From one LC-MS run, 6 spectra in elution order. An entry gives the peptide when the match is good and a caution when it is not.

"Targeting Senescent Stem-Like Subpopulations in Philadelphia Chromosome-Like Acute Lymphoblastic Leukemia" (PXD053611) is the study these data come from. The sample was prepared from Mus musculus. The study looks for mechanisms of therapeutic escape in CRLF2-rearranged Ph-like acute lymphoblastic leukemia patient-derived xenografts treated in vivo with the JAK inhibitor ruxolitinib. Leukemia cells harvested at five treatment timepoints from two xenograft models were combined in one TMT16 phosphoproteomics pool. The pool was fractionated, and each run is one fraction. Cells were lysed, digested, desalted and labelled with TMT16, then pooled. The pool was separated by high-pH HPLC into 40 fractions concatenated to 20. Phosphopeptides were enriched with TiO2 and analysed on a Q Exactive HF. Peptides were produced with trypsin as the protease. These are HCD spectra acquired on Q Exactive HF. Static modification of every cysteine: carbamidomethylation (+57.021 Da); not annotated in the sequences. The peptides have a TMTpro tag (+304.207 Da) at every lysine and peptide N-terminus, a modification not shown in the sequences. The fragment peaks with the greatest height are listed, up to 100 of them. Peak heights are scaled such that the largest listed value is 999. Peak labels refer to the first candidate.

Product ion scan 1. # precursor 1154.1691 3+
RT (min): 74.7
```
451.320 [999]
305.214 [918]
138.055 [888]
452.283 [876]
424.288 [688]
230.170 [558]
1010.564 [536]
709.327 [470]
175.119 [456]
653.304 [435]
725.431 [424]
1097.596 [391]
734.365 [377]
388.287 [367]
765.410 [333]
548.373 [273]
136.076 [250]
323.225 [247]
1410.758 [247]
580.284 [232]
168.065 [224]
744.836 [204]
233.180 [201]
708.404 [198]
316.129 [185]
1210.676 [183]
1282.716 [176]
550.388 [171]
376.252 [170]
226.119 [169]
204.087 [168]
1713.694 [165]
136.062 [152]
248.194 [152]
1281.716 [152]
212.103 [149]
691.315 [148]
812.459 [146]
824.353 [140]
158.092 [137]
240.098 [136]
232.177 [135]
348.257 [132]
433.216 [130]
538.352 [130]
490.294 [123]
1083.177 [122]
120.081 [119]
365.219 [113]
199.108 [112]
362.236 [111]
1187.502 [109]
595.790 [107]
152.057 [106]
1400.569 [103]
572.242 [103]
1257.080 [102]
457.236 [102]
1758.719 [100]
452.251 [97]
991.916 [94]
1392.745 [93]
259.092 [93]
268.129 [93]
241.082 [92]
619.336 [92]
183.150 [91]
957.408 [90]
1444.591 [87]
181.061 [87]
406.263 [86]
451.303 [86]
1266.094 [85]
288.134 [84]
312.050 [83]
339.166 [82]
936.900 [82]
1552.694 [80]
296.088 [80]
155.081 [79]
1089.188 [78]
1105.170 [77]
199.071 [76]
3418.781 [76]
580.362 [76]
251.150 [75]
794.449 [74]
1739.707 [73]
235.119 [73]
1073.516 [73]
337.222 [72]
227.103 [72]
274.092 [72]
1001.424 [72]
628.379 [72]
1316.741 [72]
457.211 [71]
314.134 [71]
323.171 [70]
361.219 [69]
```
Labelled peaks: 175.119 y1 +R; 361.219 y3 +SV; 628.379 y6 +GPL; 725.431 y7 +P; 812.459 y8 +S; 1010.564 y10 +PT; 1097.596 y11 +S; 1210.676 y12 +L; 1281.716 y13 +A; 1410.758 y14 +E; 362.236 b1 +G; 490.294 b2 +Q; 619.336 b3 +E; 734.365 b4 +D; 158.092 y1-NH3; 708.404 y7-NH3; 794.449 y8-H2O; 1392.745 y14-H2O; 595.790 b9-H3PO4++; 653.304 b10-H3PO4++; 339.166 internal SPGP; 365.219 internal PGPL; 452.251 internal PGPLS; 136.076 imm. Y; 305.214 intact tag; 1282.716 y13 iso1
Sequences that fit:
  GQEDS[Phospho]SRGSDNSSY[Phospho]DEALSPTSPGPLSVR via the M+1 peak: very low, 15%
  GQEDSSRGS[Phospho]DNSSY[Phospho]DEALSPTSPGPLSVR via the M+1 peak: very low, 10%
  GQEDSS[Phospho]RGSDNSSY[Phospho]DEALSPTSPGPLSVR via the M+1 peak: very low, 10%
  GQEDSSRGS[Phospho]DNSS[Phospho]YDEALSPTSPGPLSVR via the M+1 peak: very low, 10%

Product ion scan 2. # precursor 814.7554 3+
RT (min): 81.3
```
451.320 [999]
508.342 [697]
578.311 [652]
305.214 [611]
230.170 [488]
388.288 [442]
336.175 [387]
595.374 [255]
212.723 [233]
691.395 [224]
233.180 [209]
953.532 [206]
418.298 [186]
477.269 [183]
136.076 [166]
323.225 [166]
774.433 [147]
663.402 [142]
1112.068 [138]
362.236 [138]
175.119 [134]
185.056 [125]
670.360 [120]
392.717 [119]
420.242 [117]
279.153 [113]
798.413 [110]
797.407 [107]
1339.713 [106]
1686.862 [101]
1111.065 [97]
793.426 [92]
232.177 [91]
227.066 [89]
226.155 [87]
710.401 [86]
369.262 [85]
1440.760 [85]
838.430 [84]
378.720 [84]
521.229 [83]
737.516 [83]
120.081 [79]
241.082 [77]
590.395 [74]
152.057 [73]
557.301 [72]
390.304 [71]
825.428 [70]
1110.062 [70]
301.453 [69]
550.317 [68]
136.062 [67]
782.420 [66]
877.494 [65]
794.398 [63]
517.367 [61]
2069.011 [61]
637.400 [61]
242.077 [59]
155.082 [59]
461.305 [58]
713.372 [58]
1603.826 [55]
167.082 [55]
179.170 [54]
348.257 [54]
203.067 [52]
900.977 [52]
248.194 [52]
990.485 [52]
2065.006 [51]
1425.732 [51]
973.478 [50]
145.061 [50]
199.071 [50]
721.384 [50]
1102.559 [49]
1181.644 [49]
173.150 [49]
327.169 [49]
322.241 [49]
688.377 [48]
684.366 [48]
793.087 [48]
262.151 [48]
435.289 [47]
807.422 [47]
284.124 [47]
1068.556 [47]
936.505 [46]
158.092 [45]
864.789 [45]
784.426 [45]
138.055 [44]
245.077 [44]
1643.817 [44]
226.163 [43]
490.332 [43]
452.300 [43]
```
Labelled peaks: 451.320 y1 +K; 226.163 y1++; 953.532 y4 +CWR; 477.269 y4++; 1068.556 y5 +D; 1181.644 y6 +L; 1339.713 y8 +GT; 670.360 y8++; 1440.760 y9 +T; 1603.826 y10 +Y; 362.236 b1 +G; 578.311 b3 +TD; 691.395 b4 +I; 838.430 b5 +M[Oxidation]; 590.395 y2-NH3; 936.505 y4-NH3; 1686.862 y11-CH4SO; 774.433 b5-CH4SO; 435.289 a2; 550.317 a3; 663.402 a4; 793.087 precursor-CH4SO+++; 136.076 imm. Y; 305.214 intact tag; 793.426 precursor-CH4SO+++ iso1
Sequences that fit:
  GTDIM[Oxidation]YTGTLDCWRK via the M+1 peak: high, 99%

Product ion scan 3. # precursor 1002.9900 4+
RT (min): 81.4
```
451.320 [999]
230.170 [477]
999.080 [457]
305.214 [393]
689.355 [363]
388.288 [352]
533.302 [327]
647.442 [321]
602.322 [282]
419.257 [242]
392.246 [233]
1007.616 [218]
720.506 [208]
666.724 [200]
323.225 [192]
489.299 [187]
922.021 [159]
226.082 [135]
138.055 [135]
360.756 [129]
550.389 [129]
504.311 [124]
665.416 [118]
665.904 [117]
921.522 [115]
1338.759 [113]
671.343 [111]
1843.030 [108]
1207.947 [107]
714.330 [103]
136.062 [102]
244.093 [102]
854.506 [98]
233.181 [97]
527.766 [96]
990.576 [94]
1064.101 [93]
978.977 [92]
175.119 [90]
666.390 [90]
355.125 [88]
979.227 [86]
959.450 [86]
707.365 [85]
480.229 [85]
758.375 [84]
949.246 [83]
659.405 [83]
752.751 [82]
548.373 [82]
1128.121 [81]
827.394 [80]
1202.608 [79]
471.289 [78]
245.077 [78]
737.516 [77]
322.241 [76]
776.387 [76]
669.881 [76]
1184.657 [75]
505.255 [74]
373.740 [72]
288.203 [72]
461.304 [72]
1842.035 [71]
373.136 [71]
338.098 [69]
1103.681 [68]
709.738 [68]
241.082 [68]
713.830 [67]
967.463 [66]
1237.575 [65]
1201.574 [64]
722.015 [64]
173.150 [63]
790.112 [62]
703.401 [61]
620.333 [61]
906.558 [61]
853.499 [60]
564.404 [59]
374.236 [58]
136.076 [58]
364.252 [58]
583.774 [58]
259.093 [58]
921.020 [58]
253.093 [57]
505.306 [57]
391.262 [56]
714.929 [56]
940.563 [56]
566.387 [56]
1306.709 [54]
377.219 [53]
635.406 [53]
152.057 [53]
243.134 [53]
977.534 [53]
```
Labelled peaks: 451.320 y1 +K; 720.506 y3 +LR; 360.756 y3++; 1007.616 y6 +GTE; 504.311 y6++; 1338.759 y9 +TTE; 669.881 y9++; 999.080 y12++ +PKE; 666.390 y12+++; 1128.121 y14++ +EE; 1184.657 y15++ +L; 790.112 y15+++; 419.257 b1 +N; 533.302 b2 +N; 620.333 b3 +S; 707.365 b4 +S; 602.322 b3-H2O; 689.355 b4-H2O; 776.387 b5-H3PO4; 391.262 a1; 505.306 a2; 355.125 internal ENE-H2O; 373.136 internal ENE; 659.405 internal EPK; 305.214 intact tag; 666.724 y12+++ iso1
Sequences that fit:
  NNSSS[Phospho]S[Phospho]NIENELEEPKETTEGTELRK via the M+1 peak: medium, 70%
  NNSS[Phospho]SS[Phospho]NIENELEEPKETTEGTELRK via the M+1 peak: very low, 10%

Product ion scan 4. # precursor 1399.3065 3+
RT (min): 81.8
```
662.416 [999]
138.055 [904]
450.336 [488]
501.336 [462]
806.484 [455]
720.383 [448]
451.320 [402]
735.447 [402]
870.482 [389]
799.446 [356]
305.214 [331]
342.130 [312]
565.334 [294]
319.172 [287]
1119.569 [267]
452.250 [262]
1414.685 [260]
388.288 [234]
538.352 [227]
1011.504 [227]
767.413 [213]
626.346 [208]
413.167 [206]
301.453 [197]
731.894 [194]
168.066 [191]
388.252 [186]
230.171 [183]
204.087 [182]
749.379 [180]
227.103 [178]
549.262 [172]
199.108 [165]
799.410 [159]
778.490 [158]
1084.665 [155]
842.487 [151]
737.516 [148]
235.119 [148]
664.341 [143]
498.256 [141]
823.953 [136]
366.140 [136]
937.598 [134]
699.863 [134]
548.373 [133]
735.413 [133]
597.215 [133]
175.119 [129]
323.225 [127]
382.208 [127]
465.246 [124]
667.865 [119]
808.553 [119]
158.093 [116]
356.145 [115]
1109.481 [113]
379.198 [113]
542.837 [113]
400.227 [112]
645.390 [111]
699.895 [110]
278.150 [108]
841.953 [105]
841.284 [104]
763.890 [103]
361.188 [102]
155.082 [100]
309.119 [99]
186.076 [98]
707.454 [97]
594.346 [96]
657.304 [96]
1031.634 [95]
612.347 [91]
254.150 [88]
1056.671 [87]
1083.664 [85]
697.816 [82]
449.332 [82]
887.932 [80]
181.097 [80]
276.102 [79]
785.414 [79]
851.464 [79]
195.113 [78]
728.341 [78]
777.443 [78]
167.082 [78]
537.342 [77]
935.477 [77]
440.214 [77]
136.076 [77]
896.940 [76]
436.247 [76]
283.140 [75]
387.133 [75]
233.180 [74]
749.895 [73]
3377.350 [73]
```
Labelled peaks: 451.320 y1 +K; 452.250 b1 +M[Oxidation]; 565.334 b2 +L; 799.446 b4 +PH; 400.227 b4++; 870.482 b5 +A; 626.346 b9++; 645.390 y3-H2O; 501.336 b2-CH4SO; 735.447 b4-CH4SO; 806.484 b5-CH4SO; 537.342 a2; 842.487 a5; 305.214 intact tag
Sequences that fit:
  M[Oxidation]LPHAPGVQMQAIPEDAIPEES[Phospho]GDEDEEDPDK via the M+2 peak: low, 50%
  M[Oxidation]LPHAPGVQMQ[Deamidated]AIPEDAIPEES[Phospho]GDEDEEDPDK via the M+1 peak: very low, 10%

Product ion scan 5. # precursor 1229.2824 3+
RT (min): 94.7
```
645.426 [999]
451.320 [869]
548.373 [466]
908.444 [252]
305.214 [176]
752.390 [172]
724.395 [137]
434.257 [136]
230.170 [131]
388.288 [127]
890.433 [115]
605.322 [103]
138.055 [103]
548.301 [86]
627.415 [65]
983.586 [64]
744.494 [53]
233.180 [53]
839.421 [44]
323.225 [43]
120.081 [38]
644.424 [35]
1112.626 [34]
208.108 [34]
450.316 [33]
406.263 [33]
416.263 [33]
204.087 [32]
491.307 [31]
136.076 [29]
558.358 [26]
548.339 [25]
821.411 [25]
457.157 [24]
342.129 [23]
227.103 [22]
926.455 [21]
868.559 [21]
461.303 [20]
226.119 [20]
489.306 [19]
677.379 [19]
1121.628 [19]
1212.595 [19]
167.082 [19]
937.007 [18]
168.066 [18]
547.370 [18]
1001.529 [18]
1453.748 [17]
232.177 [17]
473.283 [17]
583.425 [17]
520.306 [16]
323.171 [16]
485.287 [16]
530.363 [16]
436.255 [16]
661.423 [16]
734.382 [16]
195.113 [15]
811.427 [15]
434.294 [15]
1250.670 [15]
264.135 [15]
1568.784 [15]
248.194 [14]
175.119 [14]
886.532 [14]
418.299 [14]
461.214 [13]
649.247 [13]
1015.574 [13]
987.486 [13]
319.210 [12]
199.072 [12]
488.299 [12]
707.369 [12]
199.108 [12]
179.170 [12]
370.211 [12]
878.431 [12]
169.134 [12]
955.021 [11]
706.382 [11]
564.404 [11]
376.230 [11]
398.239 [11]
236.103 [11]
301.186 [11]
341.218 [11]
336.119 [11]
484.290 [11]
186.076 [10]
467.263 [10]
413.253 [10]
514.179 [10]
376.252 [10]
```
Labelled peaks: 451.320 y1 +K; 548.373 y2 +P; 645.426 y3 +P; 434.257 b1 +E; 548.301 b2 +N; 605.322 b3 +G; 752.390 b4 +F; 839.421 b5 +S; 926.455 b6 +S; 434.294 y1-NH3; 530.363 y2-H2O; 627.415 y3-H2O; 734.382 b4-H2O; 821.411 b5-H2O; 908.444 b6-H2O; 406.263 a1; 520.306 a2; 724.395 a4; 811.427 a5; 195.113 internal PP; 199.108 internal EP-CO; 227.103 internal EP; 342.129 internal DEP; 457.157 internal PEDD; 514.179 internal PEDDG; 548.339 internal KD; 661.423 internal IKD; 677.379 internal KDE; 120.081 imm. F; 136.076 imm. Y; 305.214 intact tag
Sequences that fit:
  ENGFSSPPRIKDEPEDDGY[Phospho]FAPPK via the M+1 peak: medium, 65%
  ENGFSS[Phospho]PPRIKDEPEDDGYFAPPK via the M+1 peak: very low, 20%

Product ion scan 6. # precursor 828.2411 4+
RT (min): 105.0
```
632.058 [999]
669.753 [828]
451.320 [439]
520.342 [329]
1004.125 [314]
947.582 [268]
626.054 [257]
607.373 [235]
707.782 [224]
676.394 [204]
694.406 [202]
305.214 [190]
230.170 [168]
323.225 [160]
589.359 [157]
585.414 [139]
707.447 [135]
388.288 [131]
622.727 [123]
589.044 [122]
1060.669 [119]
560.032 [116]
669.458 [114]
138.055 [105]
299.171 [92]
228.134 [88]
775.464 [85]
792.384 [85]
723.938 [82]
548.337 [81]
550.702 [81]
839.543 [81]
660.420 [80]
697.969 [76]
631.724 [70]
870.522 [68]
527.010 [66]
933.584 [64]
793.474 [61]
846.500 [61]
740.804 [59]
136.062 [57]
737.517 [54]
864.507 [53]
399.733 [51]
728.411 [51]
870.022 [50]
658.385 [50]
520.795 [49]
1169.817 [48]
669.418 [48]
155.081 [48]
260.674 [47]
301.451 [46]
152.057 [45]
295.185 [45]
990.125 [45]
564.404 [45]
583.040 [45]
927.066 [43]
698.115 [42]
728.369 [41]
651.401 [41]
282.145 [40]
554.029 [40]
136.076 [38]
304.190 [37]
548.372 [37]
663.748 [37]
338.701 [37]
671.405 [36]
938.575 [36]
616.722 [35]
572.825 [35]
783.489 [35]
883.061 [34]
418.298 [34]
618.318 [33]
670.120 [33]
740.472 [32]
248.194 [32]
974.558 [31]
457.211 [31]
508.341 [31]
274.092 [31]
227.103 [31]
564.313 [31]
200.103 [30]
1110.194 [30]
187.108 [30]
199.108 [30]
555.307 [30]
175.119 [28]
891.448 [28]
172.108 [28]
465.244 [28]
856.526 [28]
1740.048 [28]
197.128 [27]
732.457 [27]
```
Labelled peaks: 451.320 y1 +K; 618.318 y2 +S[Phospho]; 792.384 y4 +SS; 891.448 y5 +V; 737.517 b1 +K; 1169.817 b2 +K; 585.414 b2++; 669.458 b4++ +PA; 697.969 b5++ +G; 527.010 b7+++ +PS; 839.543 b8++ +V; 560.032 b8+++; 883.061 b9++ +S; 589.044 b9+++; 947.582 b10++ +E; 632.058 b10+++; 1004.125 b11++ +L; 669.753 b11+++; 1060.669 b12++ +I; 707.447 b12+++; 1110.194 b13++ +V; 740.472 b13+++; 520.342 y2-H3PO4; 260.674 y2-H3PO4++; 607.373 y3-H3PO4; 304.190 y3-H3PO4++; 694.406 y4-H3PO4; 793.474 y5-H3PO4; 864.507 y6-H3PO4; 938.575 b10-H2O++; 155.081 internal GP; 172.108 internal QA-CO; 187.108 internal SV; 200.103 internal QA; 228.134 internal VQ; 299.171 internal VQA; 305.214 intact tag; 707.782 b12+++ iso1; 740.804 b13+++ iso1
Sequences that fit:
  KKPAGPSVSELIVQAVSSS[Phospho]K via the M+1 peak: high, 99%